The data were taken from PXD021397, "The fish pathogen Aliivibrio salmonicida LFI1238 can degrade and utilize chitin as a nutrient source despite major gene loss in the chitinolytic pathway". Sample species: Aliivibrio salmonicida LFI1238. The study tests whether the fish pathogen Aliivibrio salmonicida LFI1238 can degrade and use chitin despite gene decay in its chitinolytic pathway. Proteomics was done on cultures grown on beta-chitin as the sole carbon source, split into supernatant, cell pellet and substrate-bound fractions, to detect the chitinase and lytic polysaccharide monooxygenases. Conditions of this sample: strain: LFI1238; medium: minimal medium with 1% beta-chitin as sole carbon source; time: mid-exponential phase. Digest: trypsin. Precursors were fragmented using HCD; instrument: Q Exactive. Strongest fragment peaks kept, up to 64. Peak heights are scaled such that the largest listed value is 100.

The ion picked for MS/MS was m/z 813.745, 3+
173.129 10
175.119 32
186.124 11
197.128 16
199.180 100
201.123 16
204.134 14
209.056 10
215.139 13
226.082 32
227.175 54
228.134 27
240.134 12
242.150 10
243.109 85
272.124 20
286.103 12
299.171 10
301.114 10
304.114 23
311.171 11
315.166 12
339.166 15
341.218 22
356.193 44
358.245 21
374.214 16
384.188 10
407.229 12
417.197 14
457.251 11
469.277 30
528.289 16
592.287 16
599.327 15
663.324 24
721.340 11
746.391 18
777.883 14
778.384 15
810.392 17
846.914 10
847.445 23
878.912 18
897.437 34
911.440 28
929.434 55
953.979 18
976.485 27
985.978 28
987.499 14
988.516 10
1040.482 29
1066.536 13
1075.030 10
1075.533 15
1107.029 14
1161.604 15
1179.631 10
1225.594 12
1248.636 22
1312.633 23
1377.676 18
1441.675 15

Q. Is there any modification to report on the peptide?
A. Yes, the following: oxidation on M19.

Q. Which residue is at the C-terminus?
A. Arginine, symbol R.

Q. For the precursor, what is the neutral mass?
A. The value is 2438.213 Da, the product of (m/z − 1.00728) and 3.

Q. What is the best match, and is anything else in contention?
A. LLNQITSDIESGKETFAAM(+15.99)AQR, near certain

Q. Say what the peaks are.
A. 175.119 y1, 186.124 GK internal, 197.128 IT-H2O internal, 199.180 a2, 215.139 IT internal, 227.175 b2, 228.134 LN internal, 242.150 QI internal, 243.109 NQ internal, 286.103 TSD-H2O internal, 304.114 TSD internal, 315.166 GKE internal, 341.218 b3, 356.193 LNQ internal, 374.214 y3, 417.197 ITSD internal, 457.251 y4-CH4SO, 469.277 b4, 528.289 y5-CH4SO, 592.287 y5, 599.327 y6-CH4SO, 663.324 y6, 721.340 y13 2+, 746.391 y7-CH4SO, 777.883 y14 2+, 778.384 y14 2+ iso1, 810.392 y7, 846.914 y16-CH4SO 2+, 847.445 y8-CH4SO, 878.912 y16 2+, 897.437 y17-CH4SO 2+, 911.440 y8, 929.434 y17 2+, 953.979 y18-CH4SO 2+, 976.485 y9-CH4SO, 985.978 y18 2+, 1040.482 y9, 1075.030 y20-CH4SO 2+, 1075.533 y20-CH4SO 2+ iso1, 1107.029 y20 2+, 1161.604 y11-CH4SO, 1225.594 y11, 1248.636 y12-CH4SO, 1312.633 y12, 1377.676 y13-CH4SO, 1441.675 y13